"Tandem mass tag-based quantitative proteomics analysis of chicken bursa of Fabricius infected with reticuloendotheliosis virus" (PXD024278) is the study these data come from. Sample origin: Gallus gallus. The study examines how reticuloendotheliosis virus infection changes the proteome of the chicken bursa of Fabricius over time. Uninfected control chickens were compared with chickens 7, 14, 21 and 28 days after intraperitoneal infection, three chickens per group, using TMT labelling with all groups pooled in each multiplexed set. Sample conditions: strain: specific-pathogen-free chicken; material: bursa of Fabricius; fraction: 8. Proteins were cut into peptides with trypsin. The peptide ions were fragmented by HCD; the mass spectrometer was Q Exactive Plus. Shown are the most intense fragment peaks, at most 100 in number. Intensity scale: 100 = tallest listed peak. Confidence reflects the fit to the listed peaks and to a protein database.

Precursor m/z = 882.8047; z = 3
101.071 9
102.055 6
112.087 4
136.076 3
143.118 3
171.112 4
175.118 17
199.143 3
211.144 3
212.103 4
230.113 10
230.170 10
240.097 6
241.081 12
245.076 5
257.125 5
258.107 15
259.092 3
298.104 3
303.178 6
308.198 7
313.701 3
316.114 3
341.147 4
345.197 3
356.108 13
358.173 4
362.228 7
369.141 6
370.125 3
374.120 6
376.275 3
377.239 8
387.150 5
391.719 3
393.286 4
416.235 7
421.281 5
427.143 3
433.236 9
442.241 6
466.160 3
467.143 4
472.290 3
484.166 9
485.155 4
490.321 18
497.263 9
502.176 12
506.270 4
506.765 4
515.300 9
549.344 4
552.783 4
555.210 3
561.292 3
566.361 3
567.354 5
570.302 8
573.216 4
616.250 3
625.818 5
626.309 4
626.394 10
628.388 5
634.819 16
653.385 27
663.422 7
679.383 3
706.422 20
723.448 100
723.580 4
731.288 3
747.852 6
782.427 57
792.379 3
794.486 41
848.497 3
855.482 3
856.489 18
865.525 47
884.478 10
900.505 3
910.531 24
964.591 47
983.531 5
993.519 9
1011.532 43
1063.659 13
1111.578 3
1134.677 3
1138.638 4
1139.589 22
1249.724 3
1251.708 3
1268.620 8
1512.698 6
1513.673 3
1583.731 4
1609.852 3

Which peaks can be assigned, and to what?
m/z 175.12: y1
m/z 303.18: y2
m/z 626.39: y5
m/z 313.70: y5²⁺
m/z 723.45: y6
m/z 362.23: y6²⁺
m/z 794.49: y7
m/z 865.53: y8
m/z 964.59: y9
m/z 1063.66: y10
m/z 1249.72: y12
m/z 377.24: b1
m/z 490.32: b2
m/z 653.39: b3
m/z 782.43: b4
m/z 1011.53: b6
m/z 1139.59: b7
m/z 1512.70: b10
m/z 1583.73: b11
m/z 706.42: y6-NH3
m/z 848.50: y8-NH3
m/z 993.52: b6-H2O
m/z 983.53: a6
m/z 143.12: internal-AV-CO
m/z 171.11: internal-AV
m/z 199.14: internal-VV
m/z 211.14: internal-PL
m/z 212.10: internal-TQ-H2O
m/z 230.11: internal-TQ
m/z 240.10: internal-QE-H2O
m/z 241.08: internal-EE-H2O
m/z 245.08: internal-ED
m/z 257.13: internal-QQ
m/z 258.11: internal-QE
m/z 259.09: internal-EE
m/z 298.10: internal-EDA-H2O
m/z 308.20: internal-PPL
m/z 316.11: internal-EDA
m/z 356.11: internal-EED-H2O
m/z 358.17: internal-TQQ
m/z 369.14: internal-QEE-H2O
m/z 374.12: internal-EED
m/z 387.15: internal-QEE
m/z 421.28: internal-PPLI
m/z 502.18: internal-QEED
m/z 101.07: imm. Q
m/z 102.06: imm. E
m/z 112.09: imm. R-NH3
m/z 136.08: imm. Y
m/z 230.17: intact tag

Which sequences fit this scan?
[TMT6plex]-FLYETQQEEDAVVAAPPLIQR
Match confidence: confident, 99%